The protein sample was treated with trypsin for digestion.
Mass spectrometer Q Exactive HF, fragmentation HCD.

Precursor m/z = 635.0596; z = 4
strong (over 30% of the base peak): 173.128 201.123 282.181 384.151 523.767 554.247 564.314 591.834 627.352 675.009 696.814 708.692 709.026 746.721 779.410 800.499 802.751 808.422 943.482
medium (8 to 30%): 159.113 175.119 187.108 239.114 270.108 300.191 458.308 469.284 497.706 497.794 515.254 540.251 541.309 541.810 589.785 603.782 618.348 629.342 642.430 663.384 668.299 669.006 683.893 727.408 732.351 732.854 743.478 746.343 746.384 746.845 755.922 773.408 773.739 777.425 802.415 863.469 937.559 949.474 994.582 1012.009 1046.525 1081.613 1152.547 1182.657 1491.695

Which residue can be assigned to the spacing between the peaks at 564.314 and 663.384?
That is a gap of 99.070, so it matches valine (V) (residue mass 99.068).

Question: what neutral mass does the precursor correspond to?
First m/z − 1.00728, then × 4: 2536.209 Da.

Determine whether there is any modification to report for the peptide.
Yes, this peptide carries oxidation on M4.

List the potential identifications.
SVEM[Oxidation]HHEQLVEGVPGDNVGFNVK (almost certain)

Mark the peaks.
696.814 (b12^2+); 564.314 (y5); 523.767 (y10^2+); 554.247 (b9^2+); 384.151 (int. PGDN); 603.782 (b10^2+); 270.108 (int. PGD); 1046.525 (y10); 949.474 (y9); 497.706 (b8^2+); 515.254 (y10-17^2+); 159.113 (a2); 668.299 (b11^2+); 746.845 (b13^2+ isotope); 663.384 (y6); 1491.695 (b13); 777.425 (y7); 187.108 (b2); 746.343 (b13^2+)
Apparently also in the isolation window: LSVLTHC[Carbamidomethyl]NTGSLATSGHGTALGIIR, charge 4, m/z 634.84; its peaks: 175.119 (y1); 201.123 (b2); 300.191 (b3); 458.308 (y4); 642.430 (y6); 743.478 (y7); 800.499 (y8); 937.559 (y9); 994.582 (y10); 1081.613 (y11); 1182.657 (y12)